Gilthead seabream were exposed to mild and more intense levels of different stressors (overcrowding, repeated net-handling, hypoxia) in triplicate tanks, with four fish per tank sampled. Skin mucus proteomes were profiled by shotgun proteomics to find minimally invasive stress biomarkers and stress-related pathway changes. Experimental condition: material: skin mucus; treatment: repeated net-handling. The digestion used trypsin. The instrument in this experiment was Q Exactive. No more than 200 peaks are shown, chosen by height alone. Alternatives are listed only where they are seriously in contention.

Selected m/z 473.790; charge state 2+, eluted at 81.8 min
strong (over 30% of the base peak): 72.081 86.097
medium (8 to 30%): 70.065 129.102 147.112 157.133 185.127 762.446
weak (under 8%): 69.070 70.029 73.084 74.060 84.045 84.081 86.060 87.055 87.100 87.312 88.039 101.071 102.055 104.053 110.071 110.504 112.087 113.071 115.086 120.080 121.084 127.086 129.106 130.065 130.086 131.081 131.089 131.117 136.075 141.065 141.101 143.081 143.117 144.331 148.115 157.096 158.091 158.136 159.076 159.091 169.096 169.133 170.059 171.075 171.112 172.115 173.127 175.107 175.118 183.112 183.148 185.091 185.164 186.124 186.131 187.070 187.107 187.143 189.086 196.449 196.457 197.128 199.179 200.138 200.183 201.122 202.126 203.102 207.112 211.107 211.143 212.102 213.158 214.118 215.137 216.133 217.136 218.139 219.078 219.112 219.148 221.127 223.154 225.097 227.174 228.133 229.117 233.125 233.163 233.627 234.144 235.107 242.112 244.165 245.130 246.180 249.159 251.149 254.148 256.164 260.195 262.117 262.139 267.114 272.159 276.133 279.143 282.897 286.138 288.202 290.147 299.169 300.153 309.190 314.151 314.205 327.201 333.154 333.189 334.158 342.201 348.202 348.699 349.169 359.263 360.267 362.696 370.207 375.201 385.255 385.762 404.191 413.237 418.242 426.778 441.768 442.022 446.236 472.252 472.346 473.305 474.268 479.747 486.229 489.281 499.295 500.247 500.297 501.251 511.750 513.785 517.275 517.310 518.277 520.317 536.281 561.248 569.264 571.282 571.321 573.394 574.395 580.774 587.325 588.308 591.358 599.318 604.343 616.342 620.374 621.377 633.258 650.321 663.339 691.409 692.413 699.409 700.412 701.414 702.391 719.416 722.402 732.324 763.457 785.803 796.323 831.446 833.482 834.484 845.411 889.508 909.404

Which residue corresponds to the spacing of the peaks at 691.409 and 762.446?
The gap is 71.037, which matches alanine (A), residue mass 71.037.

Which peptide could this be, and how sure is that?
LAAAFNLVK, probability 0.99

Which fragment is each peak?
86.097 -> immonium L/I | 72.081 -> immonium V | 157.133 -> a2 | 185.127 -> b2 | 762.446 -> y7 | 147.112 -> y1 | 129.102 -> y1-H2O | 120.080 -> immonium F | 84.081 -> immonium K-NH3 | 833.482 -> y8 | 87.100 -> immonium L/I M+1 | 130.086 -> y1-NH3 | 691.409 -> y6 | 474.268 -> internal FNLV | 115.086 -> internal AA-CO | 620.374 -> y5 | 256.164 -> b3 | 87.055 -> immonium N | 143.081 -> internal AA | 262.117 -> internal FN | 333.154 -> internal AFN | 359.263 -> y3 | 404.191 -> internal AAFN | 834.484 -> y8 M+1 | 158.136 -> a2 M+1 | 246.180 -> y2 | 228.133 -> internal NL | 692.413 -> y6 M+1 | 446.236 -> internal AFNL | 375.201 -> internal FNL | 185.164 -> internal LV-CO | 186.131 -> b2 M+1 | 588.308 -> b6 | 327.201 -> b4 | 621.377 -> y5 M+1 | 73.084 -> immonium V M+1 | 214.118 -> internal AAA | 200.138 -> internal NL-CO | 360.267 -> y3 M+1 | 290.147 -> internal AAF | 121.084 -> immonium F M+1 | 148.115 -> y1 M+1 | 334.158 -> internal AFN M+1 | 571.282 -> b6-NH3 | 309.190 -> b4-H2O | 219.112 -> internal AF | 131.089 -> y1-NH3 M+1 | 213.158 -> internal LV
Probable second peptide in the scan: VADLLLYM(ox)HSKD/3 at m/z 474.24, with 171.112 -> b2 | 262.139 -> y2 | 286.138 -> b3 | 349.169 -> y3 | 486.229 -> y4 | 633.258 -> y5 | 796.323 -> y6 | 909.404 -> y7